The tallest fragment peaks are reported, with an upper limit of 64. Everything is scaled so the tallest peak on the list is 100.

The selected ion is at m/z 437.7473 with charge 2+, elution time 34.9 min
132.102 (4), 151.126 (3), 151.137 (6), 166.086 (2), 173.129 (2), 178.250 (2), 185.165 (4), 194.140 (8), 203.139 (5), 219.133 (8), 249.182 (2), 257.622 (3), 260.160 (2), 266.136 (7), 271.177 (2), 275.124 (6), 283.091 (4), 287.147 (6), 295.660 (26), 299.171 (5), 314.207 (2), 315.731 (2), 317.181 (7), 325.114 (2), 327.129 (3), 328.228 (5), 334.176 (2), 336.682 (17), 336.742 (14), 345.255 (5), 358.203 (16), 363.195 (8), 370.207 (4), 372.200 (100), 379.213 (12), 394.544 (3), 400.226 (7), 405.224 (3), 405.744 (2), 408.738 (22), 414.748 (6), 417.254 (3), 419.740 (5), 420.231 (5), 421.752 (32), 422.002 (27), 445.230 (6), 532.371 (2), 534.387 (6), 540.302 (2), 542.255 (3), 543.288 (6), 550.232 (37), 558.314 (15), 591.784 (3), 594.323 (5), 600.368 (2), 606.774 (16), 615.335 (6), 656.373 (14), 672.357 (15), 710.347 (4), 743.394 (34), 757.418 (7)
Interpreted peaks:
ion	m/z
y1+	132.102
y2+	203.139
y3+	260.160
b2+	275.124
y4-H2O+	299.171
y4+	317.181
b7++	336.682
b8-H2O++	363.195
b8++	372.200
b4+	445.230
b5-H2O+	540.302
b5+	558.314
y7+	600.368
b6+	615.335
b7+	672.357
b8+	743.394
Sequences that fit:
#1 HHGLLGGAL 0.99
Modified residues: none; Chemical formula: C39H63N13O10; Precursor error: -2.3 ppm; Matched intensity: 39%; Bond coverage: 6 of 8; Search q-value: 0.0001; Organism: Homo sapiens; Order not shown by the fragments: G3-L4

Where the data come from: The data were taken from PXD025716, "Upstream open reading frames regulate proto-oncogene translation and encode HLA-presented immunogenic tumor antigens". Sample organism: Homo sapiens. Sample details: material: CD34-enriched hematopoietic progenitor cells from mobilized blood; clinical group: benign (no hematological malignancy); extract: HLA class I peptides (W6/32 immunoaffinity); method: nano-LC-MS/MS, Orbitrap Fusion Lumos, CID, positive. Keep in mind that nobody digested this sample with a protease before measuring it. Precursors were fragmented using CID.